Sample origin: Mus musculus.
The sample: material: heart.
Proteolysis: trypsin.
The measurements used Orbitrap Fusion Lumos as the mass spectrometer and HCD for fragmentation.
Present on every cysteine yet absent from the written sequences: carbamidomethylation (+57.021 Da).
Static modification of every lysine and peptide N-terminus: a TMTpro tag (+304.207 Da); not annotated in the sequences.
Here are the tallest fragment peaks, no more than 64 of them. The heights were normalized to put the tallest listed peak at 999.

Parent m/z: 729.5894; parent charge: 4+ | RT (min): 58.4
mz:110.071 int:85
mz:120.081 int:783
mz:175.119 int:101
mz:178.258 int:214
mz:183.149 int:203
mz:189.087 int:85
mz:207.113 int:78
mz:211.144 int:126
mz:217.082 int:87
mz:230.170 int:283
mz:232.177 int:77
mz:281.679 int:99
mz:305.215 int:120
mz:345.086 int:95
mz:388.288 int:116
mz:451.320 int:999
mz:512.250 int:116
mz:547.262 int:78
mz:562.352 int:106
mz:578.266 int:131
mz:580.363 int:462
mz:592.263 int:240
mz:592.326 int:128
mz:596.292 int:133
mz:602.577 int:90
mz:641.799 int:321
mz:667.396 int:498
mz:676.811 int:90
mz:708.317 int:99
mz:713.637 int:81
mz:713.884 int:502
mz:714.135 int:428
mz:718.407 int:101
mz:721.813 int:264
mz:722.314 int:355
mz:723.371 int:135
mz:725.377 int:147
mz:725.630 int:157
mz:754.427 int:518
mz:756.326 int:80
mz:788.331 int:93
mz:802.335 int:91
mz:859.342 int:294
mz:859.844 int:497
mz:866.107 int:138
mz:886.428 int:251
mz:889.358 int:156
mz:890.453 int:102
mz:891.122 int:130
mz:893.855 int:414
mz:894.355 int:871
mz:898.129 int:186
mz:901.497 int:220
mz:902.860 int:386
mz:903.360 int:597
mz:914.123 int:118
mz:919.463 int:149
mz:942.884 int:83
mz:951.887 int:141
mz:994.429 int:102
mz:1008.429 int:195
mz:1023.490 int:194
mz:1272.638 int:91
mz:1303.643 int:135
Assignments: {"y1": 451.320, "b12-H2O++ 13C": 894.355, "F immonium": 120.081, "b12++ 13C": 903.360, "y4": 754.427, "y3": 667.396, "b11++ 13C": 859.844, "y2": 580.363, "b12-H2O++": 893.855, "b12++": 902.860, "b9++ 13C": 722.314, "b8++": 641.799, "b11++": 859.342, "b9++": 721.813, "b5": 886.428, "b7++": 592.263, "y5": 901.497, "internal PL-CO": 183.149, "b6": 1023.490, "b4": 723.371, "b3": 592.326, "internal PL": 211.144, "whole tag": 305.215, "b6++": 512.250, "y2-H2O": 562.352, "y2-H2O++": 281.679, "internal SE": 217.082, "H immonium": 110.071, "internal SE-CO": 189.087}
Match: ETGMYHCVCCDSPLFSSEK (0.99)
Precursor mass error: +1.0 ppm
Share of listed intensity explained: 65%
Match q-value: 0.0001
Observed mass: 2914.328 Da